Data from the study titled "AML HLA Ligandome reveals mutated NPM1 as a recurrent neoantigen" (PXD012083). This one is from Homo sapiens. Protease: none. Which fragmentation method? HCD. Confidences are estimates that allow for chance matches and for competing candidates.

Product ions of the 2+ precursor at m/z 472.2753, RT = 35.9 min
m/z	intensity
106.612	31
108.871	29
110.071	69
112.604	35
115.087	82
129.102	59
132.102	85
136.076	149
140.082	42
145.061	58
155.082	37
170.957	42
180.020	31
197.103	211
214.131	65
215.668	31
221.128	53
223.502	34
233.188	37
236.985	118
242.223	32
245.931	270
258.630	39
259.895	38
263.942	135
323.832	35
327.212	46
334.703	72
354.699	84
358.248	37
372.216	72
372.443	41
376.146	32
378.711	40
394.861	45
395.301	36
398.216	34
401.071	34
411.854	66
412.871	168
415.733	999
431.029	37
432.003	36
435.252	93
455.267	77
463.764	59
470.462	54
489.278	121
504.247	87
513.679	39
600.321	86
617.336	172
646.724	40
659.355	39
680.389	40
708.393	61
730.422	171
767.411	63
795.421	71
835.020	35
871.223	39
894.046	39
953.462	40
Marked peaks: 132.102: y1; 197.103: b2-NH3; 214.131: b2; 327.212: b3; 334.703: b6 2+; 354.699: b7-NH3 2+; 398.216: b8-NH3 2+; 435.252: y8-NH3 2+; 455.267: b4; 463.764: prec-NH3 2+; 489.278: y5; 600.321: y6-NH3; 617.336: y6; 708.393: b7-NH3; 730.422: y7; 795.421: b8-NH3
Leading candidate: GRLQGRGSL - high
Bonds covered: 5 of 8; Species: Homo sapiens; Observed mass: 942.536 Da